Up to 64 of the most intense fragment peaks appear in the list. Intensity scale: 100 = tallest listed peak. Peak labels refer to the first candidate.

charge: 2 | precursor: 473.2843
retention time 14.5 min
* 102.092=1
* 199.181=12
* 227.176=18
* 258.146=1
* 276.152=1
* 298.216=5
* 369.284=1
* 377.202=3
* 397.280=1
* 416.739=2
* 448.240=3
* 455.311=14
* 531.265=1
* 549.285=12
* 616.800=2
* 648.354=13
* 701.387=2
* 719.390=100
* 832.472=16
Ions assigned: a_2 (199.181); b_2 (227.176); y_2-H2O (258.146); y_2 (276.152); b_3 (298.216); a_4 (369.284); y_3 (377.202); b_4 (397.280); y_8^2 (416.739); y_4 (448.240); y_5 (549.285); y_6 (648.354); y_7-H2O (701.387); y_7 (719.390); y_8 (832.472)
Putative peptide: ILAVTATEK (99%)
Modifications: none
Intensity explained: 91%
Backbone bonds with an ion: 7 of 8
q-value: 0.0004
Source protein: Uncharacterized protein (Tb10.26.0340, Q389I4)
Position in protein: 117-125
Precursor neutral mass: 944.554 Da

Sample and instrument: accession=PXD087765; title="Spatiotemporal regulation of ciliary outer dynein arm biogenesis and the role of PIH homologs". The sample was taken from Trypanosoma brucei. Conditions of this sample: genotype: PIH1D1 RNAi knockdown. Protein digestion was performed with trypsin. Instrument = TripleTOF 5600.